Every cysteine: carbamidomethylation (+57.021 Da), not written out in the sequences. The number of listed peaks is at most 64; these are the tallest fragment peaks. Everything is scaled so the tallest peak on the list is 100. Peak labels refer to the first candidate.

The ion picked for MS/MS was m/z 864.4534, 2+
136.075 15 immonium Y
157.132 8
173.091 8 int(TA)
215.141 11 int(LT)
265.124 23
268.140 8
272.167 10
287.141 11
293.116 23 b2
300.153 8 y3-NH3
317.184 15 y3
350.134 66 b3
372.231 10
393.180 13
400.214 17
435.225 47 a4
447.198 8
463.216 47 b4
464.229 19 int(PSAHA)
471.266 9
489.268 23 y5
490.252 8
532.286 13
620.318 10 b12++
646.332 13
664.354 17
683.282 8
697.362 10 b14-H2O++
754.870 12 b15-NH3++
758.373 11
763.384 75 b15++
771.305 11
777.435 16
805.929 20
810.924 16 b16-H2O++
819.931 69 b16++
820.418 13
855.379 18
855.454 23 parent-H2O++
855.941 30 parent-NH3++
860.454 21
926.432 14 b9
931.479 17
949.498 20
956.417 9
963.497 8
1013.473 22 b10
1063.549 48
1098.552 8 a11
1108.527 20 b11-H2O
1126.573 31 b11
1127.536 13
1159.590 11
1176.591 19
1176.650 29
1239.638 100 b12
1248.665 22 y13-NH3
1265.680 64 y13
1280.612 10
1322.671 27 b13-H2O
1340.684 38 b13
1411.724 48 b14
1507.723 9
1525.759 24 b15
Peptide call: YEGLPSAHASLLTANLA
How sure: 0.99
Competing matches: -
Mods: none
Chemical formula: C77H122N20O25
Monoisotopic mass: 1726.8890 Da
Precursor mass error: +1.9 ppm
Share of listed intensity explained: 66%
Cleavages seen: 11 of 16
Precursor neutral mass: 1726.892 Da

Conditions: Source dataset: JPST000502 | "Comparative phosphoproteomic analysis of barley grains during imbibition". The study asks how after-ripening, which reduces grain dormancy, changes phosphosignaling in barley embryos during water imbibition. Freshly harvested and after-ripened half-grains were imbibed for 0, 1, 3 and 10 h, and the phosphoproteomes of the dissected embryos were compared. Digestion enzyme: trypsin. The mass spectrometer was TripleTOF 5600.